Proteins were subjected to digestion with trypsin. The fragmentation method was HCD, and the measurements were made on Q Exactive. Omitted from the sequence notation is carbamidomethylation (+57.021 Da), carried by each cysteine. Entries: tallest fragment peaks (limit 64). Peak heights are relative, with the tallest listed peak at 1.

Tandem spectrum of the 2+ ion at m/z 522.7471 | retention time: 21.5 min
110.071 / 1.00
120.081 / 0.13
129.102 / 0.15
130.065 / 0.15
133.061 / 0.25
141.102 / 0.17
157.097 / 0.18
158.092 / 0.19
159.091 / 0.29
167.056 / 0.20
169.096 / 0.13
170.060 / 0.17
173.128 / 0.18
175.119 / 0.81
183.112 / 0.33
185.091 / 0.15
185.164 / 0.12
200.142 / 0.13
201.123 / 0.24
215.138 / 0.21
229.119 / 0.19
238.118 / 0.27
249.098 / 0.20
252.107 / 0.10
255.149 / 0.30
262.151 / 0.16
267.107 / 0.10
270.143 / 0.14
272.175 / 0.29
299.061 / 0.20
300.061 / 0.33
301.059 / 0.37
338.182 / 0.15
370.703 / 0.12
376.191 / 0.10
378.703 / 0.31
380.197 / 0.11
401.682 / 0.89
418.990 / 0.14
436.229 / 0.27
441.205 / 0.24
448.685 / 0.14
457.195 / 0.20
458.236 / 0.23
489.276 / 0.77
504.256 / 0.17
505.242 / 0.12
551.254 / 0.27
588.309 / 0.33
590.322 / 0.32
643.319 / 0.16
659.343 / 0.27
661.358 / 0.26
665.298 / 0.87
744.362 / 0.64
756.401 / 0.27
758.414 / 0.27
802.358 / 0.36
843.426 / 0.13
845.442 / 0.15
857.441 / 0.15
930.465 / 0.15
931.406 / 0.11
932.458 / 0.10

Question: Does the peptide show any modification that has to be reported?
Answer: No, none to report.

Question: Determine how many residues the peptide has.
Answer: Length: 8 residues.

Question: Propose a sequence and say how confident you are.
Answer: IEHNDNFR
Match confidence: secure, 99%

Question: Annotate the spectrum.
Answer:
* 110.071 = imm H
* 401.682 = y6 2+
* 665.298 = y5
* 175.119 = y1
* 802.358 = y6
* 551.254 = y4
* 436.229 = y3
* 215.138 = a2
* 457.195 = y7-H2O 2+
* 158.092 = y1-NH3
* 120.081 = imm F
* 931.406 = y7

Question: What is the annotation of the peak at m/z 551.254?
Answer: The peak at m/z 551.254 is assigned to y4, which represents the last 4 residues (DNFR), charge 1+.

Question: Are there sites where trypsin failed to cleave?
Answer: None present.

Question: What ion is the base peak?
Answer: m/z 110.071 is identified as imm H, representing the immonium ion of histidine.